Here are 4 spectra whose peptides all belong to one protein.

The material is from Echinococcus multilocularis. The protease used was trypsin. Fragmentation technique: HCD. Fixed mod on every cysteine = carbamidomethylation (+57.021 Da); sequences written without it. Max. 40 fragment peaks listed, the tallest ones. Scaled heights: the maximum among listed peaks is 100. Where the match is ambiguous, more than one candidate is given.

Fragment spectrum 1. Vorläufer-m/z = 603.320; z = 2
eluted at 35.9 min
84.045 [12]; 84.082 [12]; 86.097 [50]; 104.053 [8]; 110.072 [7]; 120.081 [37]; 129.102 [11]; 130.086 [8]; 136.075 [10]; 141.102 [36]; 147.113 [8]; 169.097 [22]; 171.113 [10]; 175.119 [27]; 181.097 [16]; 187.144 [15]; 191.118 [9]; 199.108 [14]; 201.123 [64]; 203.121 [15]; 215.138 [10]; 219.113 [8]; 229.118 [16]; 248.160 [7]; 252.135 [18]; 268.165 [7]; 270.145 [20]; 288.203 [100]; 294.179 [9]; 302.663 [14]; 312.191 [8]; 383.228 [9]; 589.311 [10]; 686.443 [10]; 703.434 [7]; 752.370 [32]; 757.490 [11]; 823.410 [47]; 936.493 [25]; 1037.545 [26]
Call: APTLAYWDIR - confident, 99%
Explained peaks: 86.10 imm(L/I); 136.08 imm(Y); 141.10 a2; 169.10 b2; 171.11 internal PT-CO; 175.12 y1; 181.10 internal PT-H2O; 187.14 internal TL-CO; 199.11 internal PT; 201.12 internal DI-CO; 215.14 internal TL; 229.12 internal DI; 252.14 b3-H2O; 270.15 b3; 288.20 y2; 294.18 internal PTL-H2O; 312.19 internal PTL; 383.23 b4; 589.31 y4; 752.37 y5; 823.41 y6; 936.49 y7; 1037.55 y8

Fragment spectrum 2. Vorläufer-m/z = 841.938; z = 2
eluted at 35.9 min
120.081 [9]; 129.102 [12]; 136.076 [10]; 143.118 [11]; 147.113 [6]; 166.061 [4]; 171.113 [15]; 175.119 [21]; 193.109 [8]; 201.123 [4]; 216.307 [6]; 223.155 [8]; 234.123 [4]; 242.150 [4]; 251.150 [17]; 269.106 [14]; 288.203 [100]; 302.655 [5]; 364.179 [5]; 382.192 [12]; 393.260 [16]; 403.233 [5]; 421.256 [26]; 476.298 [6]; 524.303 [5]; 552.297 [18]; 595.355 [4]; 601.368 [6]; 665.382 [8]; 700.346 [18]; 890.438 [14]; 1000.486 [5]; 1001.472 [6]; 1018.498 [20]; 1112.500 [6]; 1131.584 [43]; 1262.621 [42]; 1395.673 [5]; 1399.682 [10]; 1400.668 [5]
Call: AVLHMLQCEVVDLR - confident, 99%
Explained peaks: 143.12 a2; 171.11 b2; 175.12 y1; 223.16 internal LH-CO; 242.15 internal LQ; 251.15 internal LH; 269.11 internal HM; 288.20 y2; 382.19 internal LHM; 393.26 a4; 403.23 y3; 421.26 b4; 524.30 a5; 552.30 b5; 601.37 y5; 665.38 b6; 700.35 y11^2; 890.44 y7; 1000.49 y8-H2O; 1001.47 y8-NH3; 1018.50 y8; 1131.58 y9; 1262.62 y10; 1395.67 b12; 1399.68 y11

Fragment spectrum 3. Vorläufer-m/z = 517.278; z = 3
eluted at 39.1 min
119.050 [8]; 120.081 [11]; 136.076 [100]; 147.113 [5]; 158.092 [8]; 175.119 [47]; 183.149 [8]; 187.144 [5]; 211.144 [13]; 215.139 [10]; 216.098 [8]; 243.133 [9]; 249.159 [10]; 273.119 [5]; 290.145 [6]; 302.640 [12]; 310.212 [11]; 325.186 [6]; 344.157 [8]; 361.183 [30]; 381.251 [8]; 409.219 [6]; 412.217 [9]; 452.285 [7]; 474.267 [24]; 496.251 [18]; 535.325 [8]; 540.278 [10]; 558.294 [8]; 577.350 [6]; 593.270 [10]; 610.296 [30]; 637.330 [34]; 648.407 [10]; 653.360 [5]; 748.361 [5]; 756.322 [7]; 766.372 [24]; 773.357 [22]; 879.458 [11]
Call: LTQSGAILEYIADR - confident, 99%
Explained peaks: 136.08 imm(Y); 158.09 y1-NH3; 175.12 y1; 187.14 a2; 215.14 b2; 216.10 internal QS; 243.13 internal LE; 273.12 y2-NH3; 290.15 y2; 325.19 b3-H2O; 344.16 y3-NH3; 361.18 y3; 412.22 b4-H2O; 474.27 y4; 540.28 b6-H2O; 637.33 y5; 653.36 b7-H2O; 748.36 y6-H2O; 766.37 y6; 879.46 y7
Another precursor seems to contribute: LPIVAATIYNSSFR (3+), giving 211.14 b2; 409.22 y3; 496.25 y4; 610.30 y5; 773.36 y6

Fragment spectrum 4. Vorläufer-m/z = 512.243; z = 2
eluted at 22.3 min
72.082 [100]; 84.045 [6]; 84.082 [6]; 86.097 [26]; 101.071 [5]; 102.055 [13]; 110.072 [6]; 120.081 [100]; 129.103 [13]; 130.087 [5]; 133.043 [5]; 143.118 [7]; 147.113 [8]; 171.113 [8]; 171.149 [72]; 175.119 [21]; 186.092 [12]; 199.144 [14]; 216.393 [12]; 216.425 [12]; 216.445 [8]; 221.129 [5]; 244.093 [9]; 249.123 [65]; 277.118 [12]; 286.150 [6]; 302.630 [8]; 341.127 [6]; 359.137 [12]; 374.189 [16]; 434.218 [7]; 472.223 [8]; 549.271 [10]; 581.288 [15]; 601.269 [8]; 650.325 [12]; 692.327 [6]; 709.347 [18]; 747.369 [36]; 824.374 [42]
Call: FEPTCLEK - confident, 98%
Explained peaks: 84.05 imm(E-H2O); 84.08 imm(K-NH3); 86.10 imm(L/I); 102.06 imm(E); 120.08 imm(F); 129.10 y1-H2O; 130.09 y1-NH3; 133.04 imm(C(cam)); 147.11 y1; 249.12 a2; 277.12 b2; 341.13 internal PTC-H2O; 359.14 internal PTC; 374.19 y6^2; 472.22 internal PTCL; 549.27 y4; 601.27 internal PTCLE; 650.33 y5; 747.37 y6
Another precursor seems to contribute: VVDQFMQR (2+), giving 175.12 y1; 199.14 b2; 434.22 y3; 581.29 y4; 709.35 y5; 824.37 y6

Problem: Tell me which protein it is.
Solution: glutathione transferase (EMGST1, Q27653).

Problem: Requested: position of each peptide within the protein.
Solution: APTLAYWDIR (2-11), LTQSGAILEYIADR (70-83), AVLHMLQCEVVDLR (95-108), FEPTCLEK (170-177).

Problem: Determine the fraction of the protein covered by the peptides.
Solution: 46 of the 219 residues, or 21%.